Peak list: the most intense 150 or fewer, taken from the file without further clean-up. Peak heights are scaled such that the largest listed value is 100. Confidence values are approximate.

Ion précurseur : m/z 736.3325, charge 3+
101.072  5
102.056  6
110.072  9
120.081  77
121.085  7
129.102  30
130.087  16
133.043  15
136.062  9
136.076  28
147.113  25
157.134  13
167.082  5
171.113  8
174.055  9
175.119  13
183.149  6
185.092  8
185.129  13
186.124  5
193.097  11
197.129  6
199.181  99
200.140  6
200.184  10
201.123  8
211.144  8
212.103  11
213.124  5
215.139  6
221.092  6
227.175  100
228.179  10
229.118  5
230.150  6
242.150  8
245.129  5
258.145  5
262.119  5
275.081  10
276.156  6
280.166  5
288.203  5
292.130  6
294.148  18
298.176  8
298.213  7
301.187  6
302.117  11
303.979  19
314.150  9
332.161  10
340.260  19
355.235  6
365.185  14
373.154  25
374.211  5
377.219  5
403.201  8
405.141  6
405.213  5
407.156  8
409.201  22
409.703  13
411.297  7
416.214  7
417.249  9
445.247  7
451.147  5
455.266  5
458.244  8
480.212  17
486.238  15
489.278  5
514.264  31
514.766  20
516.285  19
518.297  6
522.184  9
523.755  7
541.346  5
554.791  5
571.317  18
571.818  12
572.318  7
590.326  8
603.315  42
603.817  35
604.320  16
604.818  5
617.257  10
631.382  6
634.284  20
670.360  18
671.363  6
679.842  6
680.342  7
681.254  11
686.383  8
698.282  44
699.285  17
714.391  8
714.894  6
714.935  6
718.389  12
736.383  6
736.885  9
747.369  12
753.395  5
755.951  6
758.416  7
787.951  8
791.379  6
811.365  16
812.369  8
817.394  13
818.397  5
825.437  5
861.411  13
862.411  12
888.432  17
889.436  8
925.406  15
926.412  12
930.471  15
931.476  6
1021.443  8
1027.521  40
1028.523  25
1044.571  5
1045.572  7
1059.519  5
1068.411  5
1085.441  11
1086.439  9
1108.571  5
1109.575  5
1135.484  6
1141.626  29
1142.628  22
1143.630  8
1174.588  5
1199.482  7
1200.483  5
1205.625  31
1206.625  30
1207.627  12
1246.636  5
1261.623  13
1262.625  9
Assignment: LLLAGYDDFNC[Carbamidomethyl]NIW[Dioxidation]DAM[Oxidation]K - 0.90
Mods: carbamidomethylation on C11, dioxidation on W14 and oxidation on M17; Calculated mass: 2205.9711 Da; Error: +2.1 ppm; Intensity explained: 42%; Bond coverage: 13 of 17; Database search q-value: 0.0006; From protein: Guanine nucleotide-binding protein G(I)/G(S)/G(T) subunit beta-2 (Gnb2, P62880); Position in protein: 284-301; Order not shown by the fragments: G5-Y6, D7-F9
Peaks accounted for: 147.113 is y1 | 294.148 is y2 | 365.185 is y3 | 480.212 is y4 | 698.282 is y5 | 811.365 is y6 | 925.406 is y7 | 1085.441 is y8 | 1199.482 is y9 | 227.175 is b2 | 340.260 is b3 | 411.297 is b4 | 631.382 is b6 | 129.102 is y1-H2O | 130.087 is y1-NH3 | 230.150 is y2-CH4SO | 301.187 is y3-CH4SO | 416.214 is y4-CH4SO | 634.284 is y5-CH4SO | 681.254 is y5-NH3 | 747.369 is y6-CH4SO | 861.411 is y7-CH4SO | 1021.443 is y8-CH4SO | 1068.411 is y8-NH3 | 1135.484 is y9-CH4SO | 199.181 is a2 | 242.150 is int LAG | 292.130 is int AGY | 298.213 is int LLA | 355.235 is int LLAG | 405.141 is int W[Dioxidation]DA | 405.213 is int LAGY | 407.156 is int AGYD | 451.147 is int GYDD | 120.081 is immonium F | 133.043 is immonium C(cam) | 136.076 is immonium Y | 121.085 is immonium F iso1 | 200.184 is a2 iso1 | 228.179 is b2 iso1 | 699.285 is y5 iso1 | 812.369 is y6 iso1 | 862.411 is y7-CH4SO iso1 | 926.412 is y7 iso1 | 1086.439 is y8 iso1 | 1200.483 is y9 iso1

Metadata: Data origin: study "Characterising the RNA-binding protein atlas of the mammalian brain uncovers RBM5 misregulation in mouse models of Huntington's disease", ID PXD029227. In terms of species, the sample is from Mus musculus. Recorded for this sample: material: brain hemisphere dissociated cells; genotype: wild type (R6/2 littermate); treatment: not cross-linked; extract: oligo(dT) pull-down of RNA-bound peptides; method: Q Exactive HF, C18 nanoLC, DDA. Protein cleavage by trypsin. The spectra were recorded with HCD fragmentation.